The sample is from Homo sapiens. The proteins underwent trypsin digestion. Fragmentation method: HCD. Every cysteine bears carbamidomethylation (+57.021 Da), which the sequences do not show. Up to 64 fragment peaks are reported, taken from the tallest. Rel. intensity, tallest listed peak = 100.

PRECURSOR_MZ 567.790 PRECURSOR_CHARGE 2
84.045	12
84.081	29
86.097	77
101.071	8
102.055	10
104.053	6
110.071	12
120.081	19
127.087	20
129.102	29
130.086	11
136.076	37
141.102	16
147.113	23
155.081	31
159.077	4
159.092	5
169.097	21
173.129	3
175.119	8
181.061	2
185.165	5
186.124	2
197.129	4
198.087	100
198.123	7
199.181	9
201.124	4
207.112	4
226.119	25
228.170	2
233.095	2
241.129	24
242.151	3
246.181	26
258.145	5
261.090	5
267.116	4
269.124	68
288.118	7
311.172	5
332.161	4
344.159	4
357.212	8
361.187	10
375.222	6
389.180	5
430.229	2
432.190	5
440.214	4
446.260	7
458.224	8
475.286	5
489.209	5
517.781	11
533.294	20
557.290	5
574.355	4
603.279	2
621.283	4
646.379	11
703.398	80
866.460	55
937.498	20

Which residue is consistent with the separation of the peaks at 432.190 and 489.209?
The step is 57.019; glycine (G) has residue mass 57.021 and matches it.

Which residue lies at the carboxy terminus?
K, that is, lysine.

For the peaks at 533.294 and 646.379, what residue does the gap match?
It works out to 113.085, which fits leucine or isoleucine (L/I) (residue mass 113.084).

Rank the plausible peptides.
[Carbamyl]-GPAYGLSAEVK
Confidence in the match: 0.90

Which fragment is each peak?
{"84.045": "Imm-E-18", "84.081": "Imm-K-17", "86.097": "Imm-L/I", "102.055": "Imm-E", "129.102": "y1-18", "130.086": "y1-17", "136.076": "Imm-Y", "141.102": "internal PA-28", "147.113": "y1", "159.077": "internal SA", "169.097": "internal PA", "173.129": "internal LS-28", "198.087": "b2", "201.124": "internal LS", "228.170": "y2-18", "241.129": "a3", "246.181": "y2", "258.145": "y5-18(2+)", "269.124": "b3", "288.118": "internal SAE", "332.161": "internal PAY", "357.212": "y3-18", "375.222": "y3", "389.180": "internal PAYG", "432.190": "b4", "446.260": "y4", "489.209": "b5", "517.781": "y10(2+)", "533.294": "y5", "646.379": "y6", "703.398": "y7", "866.460": "y8", "937.498": "y9"}

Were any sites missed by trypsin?
None.

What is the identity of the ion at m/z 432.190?
mz=432.190; ion=b4; description=the first 4 residues (GPAY), charge 1+